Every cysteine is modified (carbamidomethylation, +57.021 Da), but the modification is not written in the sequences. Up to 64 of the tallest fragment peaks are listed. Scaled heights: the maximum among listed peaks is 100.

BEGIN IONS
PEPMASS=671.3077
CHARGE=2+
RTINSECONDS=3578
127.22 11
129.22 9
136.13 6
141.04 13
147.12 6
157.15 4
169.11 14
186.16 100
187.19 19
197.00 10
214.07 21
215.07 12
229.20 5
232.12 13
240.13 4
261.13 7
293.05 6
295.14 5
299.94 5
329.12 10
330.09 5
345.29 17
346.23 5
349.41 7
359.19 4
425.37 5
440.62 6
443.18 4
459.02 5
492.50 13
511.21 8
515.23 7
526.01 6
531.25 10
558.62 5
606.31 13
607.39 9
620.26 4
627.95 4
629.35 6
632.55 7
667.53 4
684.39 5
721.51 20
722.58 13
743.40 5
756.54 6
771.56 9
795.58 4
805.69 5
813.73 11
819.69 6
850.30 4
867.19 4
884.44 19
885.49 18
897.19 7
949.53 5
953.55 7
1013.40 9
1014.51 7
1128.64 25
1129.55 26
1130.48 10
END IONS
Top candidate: NVDEYDNFLGR
Match probability: 99%
Mods: none
Theoretical neutral mass: 1340.5997 Da
Error: +0.9 ppm
Source protein: Lysine--tRNA ligase (lysS, A0A2N9AQG4)
Location: 358-368
Protein's organism: Methylorubrum extorquens
Order not fixed by the main ion series: N1-V2, G10-R11
Matched peaks: a2 at 186.16, y9 at 1128.64, b2 at 214.07, y6 at 721.51, y7 at 884.44, y3 at 345.29, y4 at 492.50, y5 at 606.31, y2 at 232.12, b2-NH3 at 197.00, b3 at 329.12, y8 at 1013.40, imm. Y at 136.13, b7 at 850.30, y1-H2O at 157.15

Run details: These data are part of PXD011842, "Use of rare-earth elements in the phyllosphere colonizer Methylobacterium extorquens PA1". The sample was obtained from Methylorubrum extorquens PA1. Recorded for this sample: strain: PA1; material: bacterial cells. The peptides come from proteins digested with trypsin. Instrument: Orbitrap Fusion, HCD. Fragment masses are of low resolution, good to about 0.5 m/z.